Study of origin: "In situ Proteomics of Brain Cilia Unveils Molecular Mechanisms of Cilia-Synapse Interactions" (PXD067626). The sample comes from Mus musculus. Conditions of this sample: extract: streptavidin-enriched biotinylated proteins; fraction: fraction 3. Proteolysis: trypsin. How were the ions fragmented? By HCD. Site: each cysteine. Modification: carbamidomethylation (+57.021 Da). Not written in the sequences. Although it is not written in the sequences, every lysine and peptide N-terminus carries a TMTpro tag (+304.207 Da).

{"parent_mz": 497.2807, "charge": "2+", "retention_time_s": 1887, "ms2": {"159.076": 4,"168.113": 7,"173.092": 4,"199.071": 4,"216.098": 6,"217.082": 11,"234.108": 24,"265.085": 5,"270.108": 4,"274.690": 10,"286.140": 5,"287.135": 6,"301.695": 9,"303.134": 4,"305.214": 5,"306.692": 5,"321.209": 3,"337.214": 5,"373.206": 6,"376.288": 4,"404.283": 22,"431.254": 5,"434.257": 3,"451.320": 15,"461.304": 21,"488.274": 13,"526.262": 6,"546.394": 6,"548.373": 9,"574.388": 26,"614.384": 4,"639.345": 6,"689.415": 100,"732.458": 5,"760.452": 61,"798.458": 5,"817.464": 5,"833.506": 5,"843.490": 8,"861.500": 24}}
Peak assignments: y2 (234.108), b1 (404.283), b2 (461.304), b3 (574.388), b4 (689.415), b5 (760.452), b6 (861.500), y2-H2O (216.098), y2-NH3 (217.082), y3-H2O (287.135), b6-H2O (843.490), a1 (376.288), a3 (546.394), a5 (732.458), a6 (833.506), precursor-H2O^2 (488.274), internal AT (173.092), internal GLD (286.140), tag ion (305.214)
First choice: VGLDATN, probability 0.99
Modified residues: only the fixed ones | Monoisotopic mass: 992.5463 Da | Mass error: +0.5 ppm | Intensity explained: 74% | Bonds covered: 6 of 6 | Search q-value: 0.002 | Source protein: BRISC and BRCA1-A complex member 2 (Babam2, Q8K3W0) | Position in protein: 27-33 | Protein's organism: Mus musculus | Cleavage: one end was not made by the enzyme